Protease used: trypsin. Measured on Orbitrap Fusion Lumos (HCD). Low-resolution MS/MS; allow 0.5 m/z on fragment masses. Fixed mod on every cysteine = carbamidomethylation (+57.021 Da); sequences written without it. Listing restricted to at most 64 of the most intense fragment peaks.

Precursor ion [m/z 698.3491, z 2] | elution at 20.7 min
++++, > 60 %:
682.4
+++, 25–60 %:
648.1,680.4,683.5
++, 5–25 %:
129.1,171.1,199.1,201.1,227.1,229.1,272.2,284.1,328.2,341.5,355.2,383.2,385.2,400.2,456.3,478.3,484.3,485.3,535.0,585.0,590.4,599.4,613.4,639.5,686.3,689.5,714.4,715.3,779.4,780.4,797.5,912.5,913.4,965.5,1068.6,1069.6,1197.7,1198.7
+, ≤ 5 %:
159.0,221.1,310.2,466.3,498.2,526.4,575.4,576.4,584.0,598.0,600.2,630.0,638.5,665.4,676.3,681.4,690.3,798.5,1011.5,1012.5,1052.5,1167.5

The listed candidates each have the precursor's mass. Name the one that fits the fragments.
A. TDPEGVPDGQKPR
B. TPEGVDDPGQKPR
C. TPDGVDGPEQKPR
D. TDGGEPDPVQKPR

Answer: B, TPEGVDDPGQKPR. b and y ions matched in the spectrum: 7 for A, 19 for B, 7 for C and 4 for D.

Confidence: 99%
Fragment ions: a2 (171.1), b2 (199.1), y2 (272.2), b3-H2O (310.2), b3 (328.2), b4 (385.2), y3 (400.2), a5 (456.3), b5-H2O (466.3), b5 (484.3), y10^2+ (535.0), b6 (599.4), b6 13C (600.2), y12^2+ (648.1), y6-NH3 (665.4), y6 (682.4), y6 13C (683.5), a7 (686.3), p-H2O^2+ (689.5), b7 (714.4), b7 13C (715.3), y7-H2O (779.4), y7 (797.5), y7 13C (798.5), y8 (912.5), y8 13C (913.4), y9 (1011.5), y9 13C (1012.5), y10 (1068.6), y10 13C (1069.6), y11 (1197.7), y11 13C (1198.7)